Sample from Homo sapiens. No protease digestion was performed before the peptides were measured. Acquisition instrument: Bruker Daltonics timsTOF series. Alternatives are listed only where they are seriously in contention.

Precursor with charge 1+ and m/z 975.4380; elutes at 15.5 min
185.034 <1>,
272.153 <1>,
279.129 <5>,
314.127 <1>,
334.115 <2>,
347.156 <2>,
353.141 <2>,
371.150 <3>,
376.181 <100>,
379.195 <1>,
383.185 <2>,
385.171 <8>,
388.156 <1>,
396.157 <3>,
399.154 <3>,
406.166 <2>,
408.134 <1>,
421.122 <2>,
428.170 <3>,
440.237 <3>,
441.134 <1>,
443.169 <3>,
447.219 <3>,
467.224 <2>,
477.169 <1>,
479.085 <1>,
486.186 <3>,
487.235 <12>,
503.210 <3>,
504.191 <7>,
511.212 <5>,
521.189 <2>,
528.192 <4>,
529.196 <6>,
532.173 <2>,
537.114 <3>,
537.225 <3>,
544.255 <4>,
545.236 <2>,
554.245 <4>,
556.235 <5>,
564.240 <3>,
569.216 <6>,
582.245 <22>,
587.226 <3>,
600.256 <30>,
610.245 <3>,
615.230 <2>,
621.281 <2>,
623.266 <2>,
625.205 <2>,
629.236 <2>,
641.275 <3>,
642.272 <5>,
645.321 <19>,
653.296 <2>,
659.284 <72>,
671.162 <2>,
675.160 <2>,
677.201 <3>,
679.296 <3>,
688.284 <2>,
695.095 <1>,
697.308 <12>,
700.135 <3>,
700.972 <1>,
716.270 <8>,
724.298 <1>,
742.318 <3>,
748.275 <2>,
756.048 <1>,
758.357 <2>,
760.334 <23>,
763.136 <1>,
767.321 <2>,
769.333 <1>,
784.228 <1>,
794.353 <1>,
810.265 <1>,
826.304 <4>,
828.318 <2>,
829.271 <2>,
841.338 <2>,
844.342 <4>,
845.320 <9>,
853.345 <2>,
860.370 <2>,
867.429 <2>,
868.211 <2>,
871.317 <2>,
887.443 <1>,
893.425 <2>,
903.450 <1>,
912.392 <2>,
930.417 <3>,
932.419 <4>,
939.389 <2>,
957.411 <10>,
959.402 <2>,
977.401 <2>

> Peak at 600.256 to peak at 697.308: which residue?
The observed gap, 97.052, agrees with the residue mass of proline (P), 97.053.

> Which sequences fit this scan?
NTDPTAPPY
Reliability: 99%
Close rivals: none

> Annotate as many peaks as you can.
m/z 279.129: y2
m/z 314.127: internal TDP
m/z 376.181: y3
m/z 385.171: internal DPTA
m/z 428.170: b4
m/z 447.219: y4
m/z 511.212: b5-H2O
m/z 582.245: b6-H2O
m/z 600.256: b6
m/z 645.321: y6
m/z 679.296: b7-H2O
m/z 697.308: b7
m/z 742.318: y7-H2O
m/z 760.334: y7
m/z 794.353: b8
m/z 957.411: precursor-H2O

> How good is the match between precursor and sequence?
A theoretical m/z of 975.4418 puts the error at -3.9 ppm.

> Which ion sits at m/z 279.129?
You are looking at y2 at m/z 279.129, which corresponds to the last 2 residues (PY), charge 1+.

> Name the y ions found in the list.
y2, y3, y4, y6 and y7.